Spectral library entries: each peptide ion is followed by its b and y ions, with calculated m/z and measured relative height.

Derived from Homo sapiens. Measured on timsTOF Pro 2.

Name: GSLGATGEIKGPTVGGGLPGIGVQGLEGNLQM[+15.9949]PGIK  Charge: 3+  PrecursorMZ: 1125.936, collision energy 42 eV
414.271 28 y4+
634.846 100 b14++
689.365 35 y6+
776.920 18 b18++
802.449 24 y7+
1054.562 9 y22++
1203.146 34 y25++
1268.684 32 b14+
1272.662 60 y12+
1295.705 11 y27++
1400.720 33 y13+
1495.803 26 y31++

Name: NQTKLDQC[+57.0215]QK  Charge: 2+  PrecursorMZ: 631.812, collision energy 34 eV
243.109 33 b2+
435.202 44 y3+
472.251 100 b4+
563.261 58 y4+
585.336 11 b5+
678.288 98 y5+
700.362 16 b6+
791.372 69 y6+
828.421 27 b7+
919.467 42 y7+
1020.514 25 y8+
1116.510 33 b9+

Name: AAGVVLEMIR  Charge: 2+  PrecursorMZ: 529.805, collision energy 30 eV
200.103 14 b3+
288.203 37 y2+
299.171 32 b4+
398.240 40 b5+
419.243 8 y3+
511.324 7 b6+
548.286 51 y4+
661.370 76 y5+
760.439 100 y6+
859.507 49 y7+
916.528 65 y8+
987.566 7 y9+

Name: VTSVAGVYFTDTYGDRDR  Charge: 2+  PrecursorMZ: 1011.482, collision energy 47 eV
446.247 22 y3+
458.261 14 b5+
515.282 100 b6+
614.351 11 b7+
618.295 28 y5+
777.414 38 b8+
781.359 51 y6+
882.406 31 y7+
997.433 23 y8+
1098.481 70 y9+
1140.557 26 b11+
1564.703 11 y13+

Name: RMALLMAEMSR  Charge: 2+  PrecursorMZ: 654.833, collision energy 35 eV
359.186 41 b3+
393.191 40 y3+
472.270 28 b4+
593.271 17 y5+
716.395 30 b6+
724.312 46 y6+
787.432 100 b7+
837.396 57 y7+
916.474 64 b8+
950.480 30 y8+
1021.517 72 y9+
1047.515 65 b9+
1134.547 48 b10+
1152.557 84 y10+

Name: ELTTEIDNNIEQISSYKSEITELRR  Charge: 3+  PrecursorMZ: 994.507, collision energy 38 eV
243.134 19 b2+
287.177 12 y4++
344.182 23 b3+
445.229 19 b4+
458.764 27 y7++
502.280 43 y8++
566.328 34 y9++
574.272 44 b5+
687.356 71 b6+
734.891 100 y12++
791.433 59 y13++
802.383 33 b7+
855.463 38 y14++
976.526 37 y16++
1033.547 52 y17++
1090.569 43 y18++
1143.553 26 b10+
1148.082 42 y19++
1204.624 36 y20++
1205.087 42 b21++
1269.146 54 y21++
1319.670 20 y22++
1370.193 48 y23++
1513.738 10 b13+